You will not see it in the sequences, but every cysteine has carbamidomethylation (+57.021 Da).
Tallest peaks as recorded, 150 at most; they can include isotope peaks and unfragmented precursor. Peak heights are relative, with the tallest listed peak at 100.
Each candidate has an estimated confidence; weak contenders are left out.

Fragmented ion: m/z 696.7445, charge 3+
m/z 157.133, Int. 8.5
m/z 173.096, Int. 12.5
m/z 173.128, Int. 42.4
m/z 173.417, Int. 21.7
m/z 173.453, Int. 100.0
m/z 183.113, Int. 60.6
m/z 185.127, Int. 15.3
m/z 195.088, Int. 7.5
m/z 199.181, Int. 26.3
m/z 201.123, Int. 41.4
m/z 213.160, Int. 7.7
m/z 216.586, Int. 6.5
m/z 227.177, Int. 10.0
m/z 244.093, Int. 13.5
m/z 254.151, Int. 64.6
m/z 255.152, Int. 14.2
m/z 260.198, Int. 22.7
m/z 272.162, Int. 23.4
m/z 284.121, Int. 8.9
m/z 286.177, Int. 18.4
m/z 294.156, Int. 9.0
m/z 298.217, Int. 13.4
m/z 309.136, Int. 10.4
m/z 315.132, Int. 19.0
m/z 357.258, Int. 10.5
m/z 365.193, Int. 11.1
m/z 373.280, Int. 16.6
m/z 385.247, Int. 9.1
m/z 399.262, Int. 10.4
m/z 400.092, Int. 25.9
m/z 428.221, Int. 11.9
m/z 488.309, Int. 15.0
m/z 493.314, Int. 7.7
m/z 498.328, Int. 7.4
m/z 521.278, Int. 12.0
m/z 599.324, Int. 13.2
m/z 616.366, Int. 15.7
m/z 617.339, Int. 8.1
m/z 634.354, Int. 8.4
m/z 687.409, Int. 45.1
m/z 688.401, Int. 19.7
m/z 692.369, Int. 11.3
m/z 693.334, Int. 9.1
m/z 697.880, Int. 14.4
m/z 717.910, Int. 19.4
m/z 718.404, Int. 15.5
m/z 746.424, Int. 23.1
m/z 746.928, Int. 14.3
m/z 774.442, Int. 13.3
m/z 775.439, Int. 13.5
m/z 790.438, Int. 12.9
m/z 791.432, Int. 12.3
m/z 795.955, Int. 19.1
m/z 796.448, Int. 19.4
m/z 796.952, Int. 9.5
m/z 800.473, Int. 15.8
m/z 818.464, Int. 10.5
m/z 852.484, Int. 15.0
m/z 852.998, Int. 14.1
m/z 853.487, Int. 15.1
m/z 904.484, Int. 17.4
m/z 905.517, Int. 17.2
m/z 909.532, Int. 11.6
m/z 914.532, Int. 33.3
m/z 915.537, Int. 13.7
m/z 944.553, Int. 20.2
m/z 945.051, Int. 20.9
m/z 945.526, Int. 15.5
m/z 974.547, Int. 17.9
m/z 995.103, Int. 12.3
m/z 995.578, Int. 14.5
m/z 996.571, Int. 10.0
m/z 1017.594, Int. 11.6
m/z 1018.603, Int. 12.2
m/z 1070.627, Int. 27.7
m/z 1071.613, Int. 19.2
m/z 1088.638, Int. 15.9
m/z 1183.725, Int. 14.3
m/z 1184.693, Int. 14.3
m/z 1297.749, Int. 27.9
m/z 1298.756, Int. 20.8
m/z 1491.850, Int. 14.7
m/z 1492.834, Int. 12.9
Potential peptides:
1. VTALLVGHNIK(+27.99)NLAQDLIK, probability 90%
Theoretical neutral mass: 2087.2103 Da; Matched intensity: 58%; Bond coverage: 16 of 18; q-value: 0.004; From protein: Electron transfer flavoprotein FAD-binding domain protein (etfA, D5RDU7); Species: Fusobacterium nucleatum; Precursor neutral mass: 2087.212 Da; Stretches of unproven order: V1-T2, I18-K19
Fragment ions:
157.133  AL-CO internal
173.128  a2
183.113  b2-H2O
185.127  AL internal
195.088  GH internal
199.181  LL-CO internal
201.123  b2
213.160  LV internal
227.177  LL internal
244.093  QD internal
254.151  b3-H2O
255.152  b3-H2O 13C
260.198  y2
272.162  b3
286.177  TAL internal
294.156  VGH internal
315.132  AQD internal
365.193  HNI internal
373.280  y3
385.247  b4
399.262  TALL internal
488.309  y4
498.328  b5
616.366  y5
687.409  y6
717.910  y12(2+)
746.424  y13(2+)
746.928  y13(2+) 13C
795.955  y14(2+)
800.473  y7
852.484  y15(2+)
905.517  b9
914.532  y8
915.537  y8 13C
944.553  y17(2+)
945.051  y17(2+) 13C
1018.603  b10
1070.627  y9
1183.725  y10
1297.749  y11
1298.756  y11 13C
1491.850  y13

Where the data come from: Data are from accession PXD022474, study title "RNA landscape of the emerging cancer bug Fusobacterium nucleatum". In terms of species, the sample is from Fusobacterium nucleatum subsp. nucleatum ATCC 23726. Recorded for this sample: strain: ATCC 23726. Enzyme: trypsin. Instrument and fragmentation method: Orbitrap Fusion, HCD.